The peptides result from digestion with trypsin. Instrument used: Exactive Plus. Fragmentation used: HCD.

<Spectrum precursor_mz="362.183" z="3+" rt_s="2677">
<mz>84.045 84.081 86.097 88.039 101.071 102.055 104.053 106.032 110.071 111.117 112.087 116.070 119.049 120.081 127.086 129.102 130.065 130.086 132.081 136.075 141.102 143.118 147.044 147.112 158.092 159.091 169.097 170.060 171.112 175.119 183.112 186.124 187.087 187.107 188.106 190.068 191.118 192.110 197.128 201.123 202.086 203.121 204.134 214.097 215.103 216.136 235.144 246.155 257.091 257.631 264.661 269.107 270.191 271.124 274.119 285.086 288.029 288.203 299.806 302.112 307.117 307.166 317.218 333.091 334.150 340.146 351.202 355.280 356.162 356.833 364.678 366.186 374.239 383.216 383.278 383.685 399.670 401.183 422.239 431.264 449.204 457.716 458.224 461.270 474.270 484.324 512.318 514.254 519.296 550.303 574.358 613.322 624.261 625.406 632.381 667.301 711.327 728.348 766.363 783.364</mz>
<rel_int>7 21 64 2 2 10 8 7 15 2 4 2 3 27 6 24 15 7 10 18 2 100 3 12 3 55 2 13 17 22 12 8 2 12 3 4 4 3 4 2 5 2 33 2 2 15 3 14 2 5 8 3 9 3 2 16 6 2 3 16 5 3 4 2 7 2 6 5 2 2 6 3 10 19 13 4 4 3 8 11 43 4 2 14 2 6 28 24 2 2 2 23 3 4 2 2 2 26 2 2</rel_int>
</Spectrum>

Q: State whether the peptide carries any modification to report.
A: No modification to report.

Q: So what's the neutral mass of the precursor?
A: The value is 1083.527 Da, the product of (m/z − 1.00728) and 3.

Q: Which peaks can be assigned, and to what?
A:
a2	143.12
W immonium	159.09
y7-NH3++	449.20
y6	728.35
y4	514.25
y5	613.32
y1	175.12
y3	383.22
b2	171.11
H immonium	110.07
y2	246.16
M immonium	104.05
y6++	364.68
y4++	257.63
y7++	457.72
R-NH3 immonium	112.09
y3++	192.11
y5++	307.17
y3-NH3	366.19
y1-NH3	158.09
internal VWD	401.18
y6-NH3++	356.16
y6-NH3	711.33
D immonium	88.04

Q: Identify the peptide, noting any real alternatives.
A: AVWDVMHAR (prob. 99%)

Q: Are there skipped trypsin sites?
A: No missed cleavages.

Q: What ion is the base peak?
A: m/z 143.118 is a2: the first 2 residues (AV), charge 1+, minus CO.